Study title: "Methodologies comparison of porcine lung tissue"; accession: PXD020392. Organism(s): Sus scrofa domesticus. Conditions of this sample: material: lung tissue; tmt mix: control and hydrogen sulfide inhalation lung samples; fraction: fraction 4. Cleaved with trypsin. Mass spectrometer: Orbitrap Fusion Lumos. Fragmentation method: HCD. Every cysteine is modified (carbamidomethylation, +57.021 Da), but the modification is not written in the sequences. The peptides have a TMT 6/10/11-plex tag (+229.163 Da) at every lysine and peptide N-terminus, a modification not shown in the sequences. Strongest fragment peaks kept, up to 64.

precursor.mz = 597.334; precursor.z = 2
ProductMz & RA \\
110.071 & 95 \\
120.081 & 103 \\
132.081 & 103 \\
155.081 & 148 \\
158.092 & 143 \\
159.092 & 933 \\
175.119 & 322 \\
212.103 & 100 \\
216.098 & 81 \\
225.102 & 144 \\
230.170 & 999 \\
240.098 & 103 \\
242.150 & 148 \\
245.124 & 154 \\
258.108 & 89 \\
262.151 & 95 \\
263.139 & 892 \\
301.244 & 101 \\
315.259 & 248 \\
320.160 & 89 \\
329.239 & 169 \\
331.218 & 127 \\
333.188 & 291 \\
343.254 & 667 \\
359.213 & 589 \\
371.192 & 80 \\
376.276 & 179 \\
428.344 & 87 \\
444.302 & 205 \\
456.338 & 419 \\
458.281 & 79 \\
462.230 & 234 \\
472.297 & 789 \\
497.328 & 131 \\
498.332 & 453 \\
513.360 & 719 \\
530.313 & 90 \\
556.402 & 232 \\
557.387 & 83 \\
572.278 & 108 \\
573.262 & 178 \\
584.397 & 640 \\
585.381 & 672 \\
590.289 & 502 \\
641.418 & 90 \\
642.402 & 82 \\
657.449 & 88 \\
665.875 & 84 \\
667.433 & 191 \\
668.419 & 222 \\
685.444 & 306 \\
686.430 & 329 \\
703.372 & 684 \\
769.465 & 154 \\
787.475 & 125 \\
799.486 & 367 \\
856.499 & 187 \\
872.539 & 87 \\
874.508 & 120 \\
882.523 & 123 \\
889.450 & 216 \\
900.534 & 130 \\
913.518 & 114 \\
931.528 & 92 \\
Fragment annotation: y2 +PF 263.139 | y3 +G 320.160 | b1 +E 359.213 | b2 +I 472.297 | b3 +L 585.381 | b4 +T 686.430 | b5 +T 787.475 | b6 +S 874.508 | b7 +G 931.528 | b4-H2O 668.419 | b5-H2O 769.465 | b6-H2O 856.499 | b7-H2O 913.518 | a1 331.218 | a2 444.302 | a3 557.387 | immonium F 120.081 | tag ion 230.170
Putative peptide: EILTTSGPF - 99%
Modified residues: only the fixed ones; Calculated monoisotopic mass: 1192.6542 Da; Matched intensity: 35%; Bonds covered: 7 of 8; Measured neutral mass: 1192.653 Da; Residues whose order the peaks leave open: P8-F9